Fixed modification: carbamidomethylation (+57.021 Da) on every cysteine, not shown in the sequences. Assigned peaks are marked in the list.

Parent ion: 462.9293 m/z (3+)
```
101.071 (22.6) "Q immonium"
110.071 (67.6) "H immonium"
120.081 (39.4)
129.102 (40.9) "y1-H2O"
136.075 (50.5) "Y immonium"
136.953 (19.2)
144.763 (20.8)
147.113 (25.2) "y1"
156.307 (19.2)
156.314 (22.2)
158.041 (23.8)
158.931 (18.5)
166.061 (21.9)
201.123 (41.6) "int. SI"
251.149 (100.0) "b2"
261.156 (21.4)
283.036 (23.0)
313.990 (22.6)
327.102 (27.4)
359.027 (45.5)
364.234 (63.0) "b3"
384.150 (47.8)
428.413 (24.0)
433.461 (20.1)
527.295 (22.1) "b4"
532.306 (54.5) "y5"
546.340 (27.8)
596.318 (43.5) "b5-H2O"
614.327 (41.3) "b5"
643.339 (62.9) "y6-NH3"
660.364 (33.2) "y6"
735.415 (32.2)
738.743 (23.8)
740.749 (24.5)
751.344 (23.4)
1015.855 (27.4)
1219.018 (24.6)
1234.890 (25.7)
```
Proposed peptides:
- IHLYSIQGNTLK - 99%
PTMs: none
Molecular formula: C63H103N17O18
Precursor mass error: -0.5 ppm
Bonds covered: 7 of 11
Organism: Sparus aurata
Residues the ladder does not order: I1-H2, G8-L11

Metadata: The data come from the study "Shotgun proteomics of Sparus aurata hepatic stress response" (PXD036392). Source organism: Sparus aurata. Recorded for this sample: material: liver; trial: overcrowding; time: 54 days. Cleavage enzyme: trypsin. The mass spectrometer used for acquisition was Q Exactive.